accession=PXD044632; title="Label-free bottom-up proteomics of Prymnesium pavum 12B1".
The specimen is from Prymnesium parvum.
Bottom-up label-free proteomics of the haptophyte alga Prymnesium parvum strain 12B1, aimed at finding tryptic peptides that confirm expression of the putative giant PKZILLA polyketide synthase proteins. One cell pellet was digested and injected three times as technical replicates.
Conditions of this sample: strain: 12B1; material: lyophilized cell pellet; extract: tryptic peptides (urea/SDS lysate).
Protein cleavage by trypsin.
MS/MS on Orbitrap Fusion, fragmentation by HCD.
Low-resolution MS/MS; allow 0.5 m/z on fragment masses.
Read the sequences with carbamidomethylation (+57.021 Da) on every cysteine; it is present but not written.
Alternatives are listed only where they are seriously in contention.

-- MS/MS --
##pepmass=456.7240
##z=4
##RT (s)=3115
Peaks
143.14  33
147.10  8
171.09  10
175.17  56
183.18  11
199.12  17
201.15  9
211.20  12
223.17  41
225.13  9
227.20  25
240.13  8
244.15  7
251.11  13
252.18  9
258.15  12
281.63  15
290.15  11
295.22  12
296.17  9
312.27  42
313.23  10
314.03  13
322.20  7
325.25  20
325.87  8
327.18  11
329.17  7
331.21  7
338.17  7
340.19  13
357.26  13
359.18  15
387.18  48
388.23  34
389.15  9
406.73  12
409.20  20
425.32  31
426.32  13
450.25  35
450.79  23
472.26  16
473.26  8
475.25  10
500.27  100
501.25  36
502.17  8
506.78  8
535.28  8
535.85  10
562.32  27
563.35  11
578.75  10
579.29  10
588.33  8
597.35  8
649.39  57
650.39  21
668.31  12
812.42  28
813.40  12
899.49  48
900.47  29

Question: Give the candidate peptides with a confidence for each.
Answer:
1. IPECPASGISYSHIHR [99%]

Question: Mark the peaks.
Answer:
500.27,b4
649.39,y5
175.17,y1
899.49,y7
312.27,y2
501.25,b4 iso1
450.25,y7(2+)
425.32,y3
900.47,y7 iso1
812.42,y6 or b8
562.32,y4
325.25,y5(2+)
472.26,a4
340.19,b3
295.22,y2-NH3
211.20,b2
668.31,b6
406.73,b8(2+) or y6(2+)
563.35,y4 iso1
183.18,a2
578.75,y10(2+)
588.33,b11(2+)
597.35,b5
535.28,y9(2+)
322.20,b3-H2O

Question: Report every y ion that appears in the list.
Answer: y1, y2, y3, y4, y5, y7, y9 and y10.

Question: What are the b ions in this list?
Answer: b2, b3, b4, b5, b6 and b11.

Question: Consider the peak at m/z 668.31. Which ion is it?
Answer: The peak at m/z 668.31 comes from b6, that is, the first 6 residues (IPECPA), charge 1+.